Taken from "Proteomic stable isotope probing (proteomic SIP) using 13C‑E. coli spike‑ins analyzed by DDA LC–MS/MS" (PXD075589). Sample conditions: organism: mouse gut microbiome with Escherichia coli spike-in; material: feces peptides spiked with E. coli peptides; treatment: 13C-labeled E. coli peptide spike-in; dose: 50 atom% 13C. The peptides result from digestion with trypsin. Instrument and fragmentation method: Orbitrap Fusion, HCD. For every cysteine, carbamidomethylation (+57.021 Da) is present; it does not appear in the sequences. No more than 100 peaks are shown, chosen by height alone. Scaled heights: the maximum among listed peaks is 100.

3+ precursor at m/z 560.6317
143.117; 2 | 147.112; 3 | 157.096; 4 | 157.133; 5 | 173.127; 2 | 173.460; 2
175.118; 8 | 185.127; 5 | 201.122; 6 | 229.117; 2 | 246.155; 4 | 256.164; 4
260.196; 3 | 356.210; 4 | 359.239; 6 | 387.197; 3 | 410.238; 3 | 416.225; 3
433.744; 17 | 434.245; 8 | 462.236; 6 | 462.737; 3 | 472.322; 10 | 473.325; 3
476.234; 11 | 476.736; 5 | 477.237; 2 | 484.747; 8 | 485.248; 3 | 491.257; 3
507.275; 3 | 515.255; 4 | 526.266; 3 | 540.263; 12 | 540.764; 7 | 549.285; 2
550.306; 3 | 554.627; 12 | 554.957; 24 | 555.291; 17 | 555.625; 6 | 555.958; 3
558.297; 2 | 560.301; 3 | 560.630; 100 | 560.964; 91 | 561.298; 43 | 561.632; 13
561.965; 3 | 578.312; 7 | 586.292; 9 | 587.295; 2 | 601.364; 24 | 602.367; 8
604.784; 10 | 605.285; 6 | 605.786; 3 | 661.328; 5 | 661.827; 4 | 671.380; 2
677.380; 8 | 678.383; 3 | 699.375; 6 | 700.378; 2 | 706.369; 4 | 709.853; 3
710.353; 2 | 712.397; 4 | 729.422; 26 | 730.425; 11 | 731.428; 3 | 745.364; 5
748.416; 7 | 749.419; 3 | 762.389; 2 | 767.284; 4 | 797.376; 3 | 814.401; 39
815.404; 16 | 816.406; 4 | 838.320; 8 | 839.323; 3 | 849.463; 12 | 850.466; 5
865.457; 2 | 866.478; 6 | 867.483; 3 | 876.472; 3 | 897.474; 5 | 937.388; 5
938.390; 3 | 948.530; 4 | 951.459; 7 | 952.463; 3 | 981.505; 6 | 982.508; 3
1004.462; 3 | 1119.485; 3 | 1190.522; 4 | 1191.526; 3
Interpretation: RTEQALDHQELIAR, 0.99
Modifications: none; Molecular formula: C70H118N24O24; Calculated monoisotopic mass: 1678.8751 Da; Precursor error: -1.1 ppm; Intensity explained: 79%; Cleavages seen: 12 of 13; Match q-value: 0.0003; Order taken from the database: T2-E3
Matched peaks: internal AL-CO 157.133 | y1 175.118 | internal AL 185.127 | internal LD-CO 201.122 | internal LD 229.117 | y2 246.155 | y6-H2O 2+ 356.210 | y3 359.239 | b3 387.197 | y7 2+ 433.744 | y7 2+ isotope 434.245 | y4 472.322 | y4 isotope 473.325 | b8 2+ 476.234 | b8 2+ isotope 476.736 | b8 2+ 2nd isotope 477.237 | y8 2+ 491.257 | b4 515.255 | b9 2+ 540.263 | b9 2+ isotope 540.764 | parent-H2O 3+ 554.627 | parent-NH3 3+ 554.957 | parent-NH3 3+ isotope 555.291 | parent-NH3 3+ 2nd isotope 555.625 | parent-NH3 3+ 3rd isotope 555.958 | a5 558.297 | parent 3+ 560.630 | parent 3+ isotope 560.964 | parent 3+ 2nd isotope 561.298 | parent 3+ 3rd isotope 561.632 | b5 586.292 | b5 isotope 587.295 | y5 601.364 | y5 isotope 602.367 | b10 2+ 604.784 | b10 2+ isotope 605.285 | b10 2+ 2nd isotope 605.786 | b11 2+ 661.328 | b11 2+ isotope 661.827 | a6 671.380 | b6 699.375 | b6 isotope 700.378 | y6-NH3 712.397 | y6 729.422 | y6 isotope 730.425 | y6 2nd isotope 731.428 | y13 2+ 762.389 | b7-NH3 797.376 | b7 814.401 | b7 isotope 815.404 | b7 2nd isotope 816.406 | y7 866.478 | y7 isotope 867.483 | b8 951.459 | b8 isotope 952.463 | y8 981.505 | y8 isotope 982.508